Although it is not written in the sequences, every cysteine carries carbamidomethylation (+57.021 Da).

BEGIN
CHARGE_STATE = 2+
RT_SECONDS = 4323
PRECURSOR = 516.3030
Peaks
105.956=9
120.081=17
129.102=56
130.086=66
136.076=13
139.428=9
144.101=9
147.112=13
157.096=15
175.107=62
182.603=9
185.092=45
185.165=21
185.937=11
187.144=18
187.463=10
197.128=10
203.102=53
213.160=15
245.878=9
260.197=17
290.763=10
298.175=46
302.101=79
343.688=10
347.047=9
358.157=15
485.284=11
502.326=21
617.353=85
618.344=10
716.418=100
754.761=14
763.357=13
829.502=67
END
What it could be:
* TTLVN[+0.9840]ELLK	99%
Calculated mass: 1030.5910 Da
Error: +0.4 ppm
Bonds covered: 6 of 8
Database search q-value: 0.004
Measured neutral mass: 1030.591 Da
Order not fixed by the main ion series: E6-L7
Peak identities:
129.102 y1-H2O
130.086 y1-NH3
147.112 y1
175.107 a2
185.092 b2-H2O
185.165 internal LV-CO
203.102 b2
213.160 internal LV
260.197 y2
298.175 b3-H2O
502.326 y4
617.353 y5
716.418 y6
829.502 y7

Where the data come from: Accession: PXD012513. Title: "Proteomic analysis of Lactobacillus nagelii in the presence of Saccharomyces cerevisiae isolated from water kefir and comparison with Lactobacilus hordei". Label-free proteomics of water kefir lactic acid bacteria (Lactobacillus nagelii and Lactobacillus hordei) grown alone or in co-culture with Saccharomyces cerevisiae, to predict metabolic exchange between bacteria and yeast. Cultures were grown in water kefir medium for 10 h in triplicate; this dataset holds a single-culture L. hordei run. The sample: organism: Liquorilactobacillus hordei; strain: TMW 1.1822; material: whole culture cells; treatment: none (single culture); time: 10 hour; medium: water kefir medium. Enzymatic digestion was performed using trypsin. How were the spectra acquired? On Q Exactive HF, using HCD.